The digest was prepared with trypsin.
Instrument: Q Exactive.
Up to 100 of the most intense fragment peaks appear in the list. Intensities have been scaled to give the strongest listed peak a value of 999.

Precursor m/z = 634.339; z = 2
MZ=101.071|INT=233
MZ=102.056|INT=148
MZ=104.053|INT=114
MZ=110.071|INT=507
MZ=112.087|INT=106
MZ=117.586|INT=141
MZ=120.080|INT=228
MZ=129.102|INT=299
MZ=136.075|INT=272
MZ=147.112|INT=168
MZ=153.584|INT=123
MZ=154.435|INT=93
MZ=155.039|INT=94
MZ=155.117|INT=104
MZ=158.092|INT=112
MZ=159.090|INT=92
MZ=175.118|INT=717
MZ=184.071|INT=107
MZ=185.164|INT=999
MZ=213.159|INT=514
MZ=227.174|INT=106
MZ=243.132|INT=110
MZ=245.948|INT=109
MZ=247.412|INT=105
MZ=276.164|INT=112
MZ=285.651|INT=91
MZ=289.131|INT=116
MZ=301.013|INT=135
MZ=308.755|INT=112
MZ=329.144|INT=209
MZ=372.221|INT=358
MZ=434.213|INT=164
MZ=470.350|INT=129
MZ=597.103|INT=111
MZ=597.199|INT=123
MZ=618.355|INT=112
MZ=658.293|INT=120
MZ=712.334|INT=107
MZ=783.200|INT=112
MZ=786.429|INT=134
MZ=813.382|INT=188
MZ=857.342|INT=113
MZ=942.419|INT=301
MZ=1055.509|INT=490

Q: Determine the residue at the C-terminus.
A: R, that is, arginine.

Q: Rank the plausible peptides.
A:
#1 VILETC(cam)YLTR - very strong

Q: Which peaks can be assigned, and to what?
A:
185.164,a2+
175.118,y1+
213.159,b2+
1055.509,y8+
372.221,y3-NH3+
942.419,y7+
136.075,immonium Y
813.382,y6+
158.092,y1-NH3+
276.164,y2+
243.132,internal LE
712.334,y5+
227.174,internal IL
112.087,immonium R-NH3

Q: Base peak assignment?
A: m/z 185.164: a2+, the first 2 residues (VI), charge 1+, minus CO.

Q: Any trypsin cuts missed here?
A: Missed cleavages: none.

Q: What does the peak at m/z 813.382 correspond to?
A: The signal at m/z 813.382 is annotated y6+: the last 6 residues (TCYLTR), charge 1+.

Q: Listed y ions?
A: y1, y2, y5, y6, y7 and y8.